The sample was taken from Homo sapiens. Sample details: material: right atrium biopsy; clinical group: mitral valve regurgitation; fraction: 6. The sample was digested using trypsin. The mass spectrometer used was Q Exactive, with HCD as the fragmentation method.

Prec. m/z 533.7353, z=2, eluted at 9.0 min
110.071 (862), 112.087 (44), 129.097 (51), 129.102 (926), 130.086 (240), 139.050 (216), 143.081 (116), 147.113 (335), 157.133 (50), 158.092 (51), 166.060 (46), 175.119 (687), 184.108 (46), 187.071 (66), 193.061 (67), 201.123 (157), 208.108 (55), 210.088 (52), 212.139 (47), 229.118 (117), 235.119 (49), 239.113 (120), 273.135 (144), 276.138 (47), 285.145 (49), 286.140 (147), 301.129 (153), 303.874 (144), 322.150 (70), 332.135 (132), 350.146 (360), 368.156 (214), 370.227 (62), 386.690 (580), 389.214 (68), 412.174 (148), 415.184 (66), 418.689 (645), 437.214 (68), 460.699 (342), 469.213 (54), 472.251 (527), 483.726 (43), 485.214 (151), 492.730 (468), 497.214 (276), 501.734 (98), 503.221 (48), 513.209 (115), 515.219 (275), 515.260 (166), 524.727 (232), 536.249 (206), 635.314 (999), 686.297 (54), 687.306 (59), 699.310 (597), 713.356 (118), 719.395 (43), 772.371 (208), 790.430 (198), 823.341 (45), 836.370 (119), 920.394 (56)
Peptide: ETHYM(+15.99)VDR, near certain
Modified residues: oxidation on M5
Elemental formula: C44H67N13O16S
Monoisotopic mass: 1065.4549 Da
Precursor error: +1.0 ppm
Matched intensity: 55%
Bond coverage: 6 of 7
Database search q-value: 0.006
Taxon: Homo sapiens
Observed mass: 1065.456 Da
Identified fragments:
immonium H: 110.07
immonium R-17: 112.09
y1-17: 158.09
y1: 175.12
b3-18: 350.15
b3: 368.16
y6-64^2: 386.69
y3: 389.21
y6^2: 418.69
y7-64^2: 437.21
y7-17^2: 460.70
y7^2: 469.21
y4-64: 472.25
precursor-64^2: 501.73
b4-18: 513.21
precursor-18^2: 524.73
y4: 536.25
y5-64: 635.31
y5: 699.31
y6-64: 772.37
y6: 836.37
y7-17: 920.39